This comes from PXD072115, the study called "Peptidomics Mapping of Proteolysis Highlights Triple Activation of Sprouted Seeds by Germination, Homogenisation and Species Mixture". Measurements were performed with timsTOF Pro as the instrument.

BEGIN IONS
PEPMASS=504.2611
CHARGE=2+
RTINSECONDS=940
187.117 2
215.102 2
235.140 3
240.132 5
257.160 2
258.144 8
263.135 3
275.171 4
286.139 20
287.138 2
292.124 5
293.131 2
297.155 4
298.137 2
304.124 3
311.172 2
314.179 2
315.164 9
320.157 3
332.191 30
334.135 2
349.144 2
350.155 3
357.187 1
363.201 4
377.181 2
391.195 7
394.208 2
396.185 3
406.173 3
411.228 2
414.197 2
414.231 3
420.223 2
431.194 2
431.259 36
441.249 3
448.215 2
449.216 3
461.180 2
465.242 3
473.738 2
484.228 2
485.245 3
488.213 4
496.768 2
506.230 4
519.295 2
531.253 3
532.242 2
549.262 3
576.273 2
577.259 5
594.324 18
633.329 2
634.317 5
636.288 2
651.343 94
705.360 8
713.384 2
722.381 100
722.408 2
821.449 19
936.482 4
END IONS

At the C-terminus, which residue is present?
The residue is lysine (K).

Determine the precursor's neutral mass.
Take the m/z, subtract 1.00728, multiply what remains by 2, and you get 1006.508 Da.

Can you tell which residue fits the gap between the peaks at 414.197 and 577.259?
The gap is 163.062, which matches tyrosine (Y), residue mass 163.063.

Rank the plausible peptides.
ADVAGYVGQK
Confidence: almost certain, 99%

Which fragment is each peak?
215.102 -> DV internal | 257.160 -> y2-H2O+ | 258.144 -> a3+ | 275.171 -> y2+ | 286.139 -> b3+ | 314.179 -> y3-H2O+ | 315.164 -> y3-NH3+ | 320.157 -> GYV internal | 332.191 -> y3+ | 377.181 -> GYVG internal | 391.195 -> VAGY internal | 396.185 -> b5-H2O+ | 411.228 -> y8++ | 414.197 -> b5+ | 414.231 -> y4-NH3+ | 431.259 -> y4+ | 448.215 -> YVGQ internal | 549.262 -> a6+ | 577.259 -> b6+ | 594.324 -> y5+ | 634.317 -> y6-NH3+ | 651.343 -> y6+ | 705.360 -> y7-NH3+ | 722.381 -> y7+ | 821.449 -> y8+ | 936.482 -> y9+

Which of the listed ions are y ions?
y2, y3, y4, y5, y6, y7, y8 and y9.